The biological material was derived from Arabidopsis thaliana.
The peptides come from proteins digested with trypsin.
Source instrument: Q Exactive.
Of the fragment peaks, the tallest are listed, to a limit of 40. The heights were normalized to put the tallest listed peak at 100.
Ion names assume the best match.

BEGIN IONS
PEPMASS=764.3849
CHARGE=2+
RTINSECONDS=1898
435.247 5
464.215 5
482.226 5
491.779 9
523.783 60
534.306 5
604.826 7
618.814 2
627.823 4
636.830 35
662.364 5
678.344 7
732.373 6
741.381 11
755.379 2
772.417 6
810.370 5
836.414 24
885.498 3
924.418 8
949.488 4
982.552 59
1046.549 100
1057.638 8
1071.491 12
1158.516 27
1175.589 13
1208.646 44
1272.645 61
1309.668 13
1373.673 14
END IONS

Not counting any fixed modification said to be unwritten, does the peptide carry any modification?
Yes (propionamide on C8 and oxidation on M11).

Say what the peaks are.
435.247,y3
534.306,y4
662.364,y5
836.414,y6
949.488,y7
1046.549,y8
523.783,y8++
1175.589,y9
1272.645,y10
636.830,y10++
1373.673,y11
482.226,b5
772.417,y6-CH4SO
885.498,y7-CH4SO
982.552,y8-CH4SO
491.779,y8-CH4SO++
1208.646,y10-CH4SO
604.826,y10-CH4SO++
627.823,y10-H2O++
678.344,y11-H2O++
464.215,b5-H2O
755.379,precursor-H2O++

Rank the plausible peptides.
GPTPEPLC[Propionamide]QVM[Oxidation]LR - 90%

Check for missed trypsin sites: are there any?
Missed sites: 0.

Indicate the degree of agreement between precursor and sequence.
Error -2.1 ppm vs. calculated m/z 764.3865.